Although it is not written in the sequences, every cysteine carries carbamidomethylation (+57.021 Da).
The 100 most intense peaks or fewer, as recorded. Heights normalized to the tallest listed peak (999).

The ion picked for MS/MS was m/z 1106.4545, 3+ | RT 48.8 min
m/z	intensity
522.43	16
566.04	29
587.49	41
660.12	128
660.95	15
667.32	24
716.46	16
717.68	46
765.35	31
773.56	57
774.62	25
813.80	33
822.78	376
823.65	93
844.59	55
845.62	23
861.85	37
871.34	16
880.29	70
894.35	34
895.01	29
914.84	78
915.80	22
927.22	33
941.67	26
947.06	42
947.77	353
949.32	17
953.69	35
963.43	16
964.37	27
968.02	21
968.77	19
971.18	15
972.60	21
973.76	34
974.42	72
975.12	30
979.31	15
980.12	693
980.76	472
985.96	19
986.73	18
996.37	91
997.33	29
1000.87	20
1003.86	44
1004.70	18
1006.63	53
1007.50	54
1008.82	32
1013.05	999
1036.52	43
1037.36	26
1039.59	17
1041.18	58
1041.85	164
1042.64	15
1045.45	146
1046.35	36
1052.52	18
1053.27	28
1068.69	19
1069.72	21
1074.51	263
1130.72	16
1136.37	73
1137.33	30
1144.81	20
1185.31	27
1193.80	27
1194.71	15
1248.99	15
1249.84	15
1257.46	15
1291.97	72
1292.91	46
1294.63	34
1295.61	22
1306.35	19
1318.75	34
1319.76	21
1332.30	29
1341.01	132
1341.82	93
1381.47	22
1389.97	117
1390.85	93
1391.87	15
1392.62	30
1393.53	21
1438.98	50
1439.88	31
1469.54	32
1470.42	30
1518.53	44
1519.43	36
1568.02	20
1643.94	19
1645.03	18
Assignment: IAPCPS[Phospho]QDS[Phospho]LYS[Phospho]DPLDSTSAQAGEGVQRK - 90%; IAPCPS[Phospho]QDSLY[Phospho]S[Phospho]DPLDSTSAQAGEGVQRK - 5%
Bond coverage: 8 of 28 | Precursor neutral mass: 3316.342 Da
Marked peaks under the best match: 1013.05 y26^3+, 980.12 y26-98^3+, 822.78 y16^2+, 1341.01 y24-98^2+, 660.12 y13^2+, 1389.97 y24^2+ or y25-98^2+, 996.37 y19-98^2+, 773.56 y7, 844.59 y8, 587.49 y5, 1294.63 b11-98, 1318.75 y13, 1392.62 b11, 774.62 y7 M+1, 845.62 y8 M+1, 1295.61 b11-98 M+1, 972.60 y9, 1319.76 y13 M+1, 1393.53 b11 M+1

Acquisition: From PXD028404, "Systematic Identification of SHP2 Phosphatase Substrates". Organism of origin: Homo sapiens. Sample details: strain: HEK293 SHP2 knockout; material: cells; genotype: SHP2 C459S/D425A substrate-trapping mutant; treatment: EGF. The digesting enzyme was trypsin. MS2 spectra: CID, acquired on LTQ Orbitrap Velos. Fragment tolerance: 0.5 m/z.